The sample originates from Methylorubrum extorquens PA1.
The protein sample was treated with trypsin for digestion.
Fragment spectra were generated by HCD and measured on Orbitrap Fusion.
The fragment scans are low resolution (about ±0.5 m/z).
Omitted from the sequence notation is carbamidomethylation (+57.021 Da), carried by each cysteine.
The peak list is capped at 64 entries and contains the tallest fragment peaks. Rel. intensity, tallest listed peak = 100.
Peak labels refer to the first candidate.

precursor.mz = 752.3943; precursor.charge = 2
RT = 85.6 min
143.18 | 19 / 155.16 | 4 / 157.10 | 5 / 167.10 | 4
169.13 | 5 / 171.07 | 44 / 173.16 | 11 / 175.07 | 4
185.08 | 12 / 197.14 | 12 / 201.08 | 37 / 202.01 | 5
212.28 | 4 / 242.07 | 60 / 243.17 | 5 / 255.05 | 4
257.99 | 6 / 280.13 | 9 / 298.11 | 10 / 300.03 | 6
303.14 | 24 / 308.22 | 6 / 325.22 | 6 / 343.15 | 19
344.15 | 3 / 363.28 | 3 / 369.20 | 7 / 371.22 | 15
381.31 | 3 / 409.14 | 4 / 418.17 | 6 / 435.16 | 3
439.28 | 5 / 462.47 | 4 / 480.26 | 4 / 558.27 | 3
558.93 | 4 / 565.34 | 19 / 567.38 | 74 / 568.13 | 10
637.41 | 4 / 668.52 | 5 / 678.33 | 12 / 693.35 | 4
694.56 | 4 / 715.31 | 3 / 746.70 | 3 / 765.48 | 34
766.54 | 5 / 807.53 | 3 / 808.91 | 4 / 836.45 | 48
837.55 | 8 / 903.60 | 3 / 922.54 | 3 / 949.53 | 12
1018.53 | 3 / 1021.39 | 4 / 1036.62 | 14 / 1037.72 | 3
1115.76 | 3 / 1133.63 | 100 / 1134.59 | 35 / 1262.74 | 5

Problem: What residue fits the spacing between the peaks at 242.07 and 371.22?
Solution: The observed gap, 129.15, agrees with the residue mass of glutamate (E), 129.04.

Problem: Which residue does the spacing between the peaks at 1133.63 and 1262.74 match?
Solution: The residue matching the gap of 129.11 is glutamate (E), residue mass 129.04.

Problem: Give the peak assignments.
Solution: 143.18 (a2), 157.10 (y1-H2O), 171.07 (b2), 175.07 (y1), 242.07 (b3), 303.14 (y3), 343.15 (a4), 371.22 (b4), 418.17 (y4), 565.34 (y5), 567.38 (y11²⁺), 668.52 (b7), 678.33 (y6), 765.48 (y7), 766.54 (y7 M+1), 836.45 (y8), 837.55 (y8 M+1), 949.53 (y9), 1018.53 (y10-H2O), 1036.62 (y10), 1037.72 (y10 M+1), 1133.63 (y11), 1134.59 (y11 M+1), 1262.74 (y12)

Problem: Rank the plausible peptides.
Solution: GLAEPSIASLFDGAR (prob. 99%)

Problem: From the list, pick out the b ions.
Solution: b2, b3, b4 and b7.

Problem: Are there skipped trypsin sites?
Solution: Count: 0.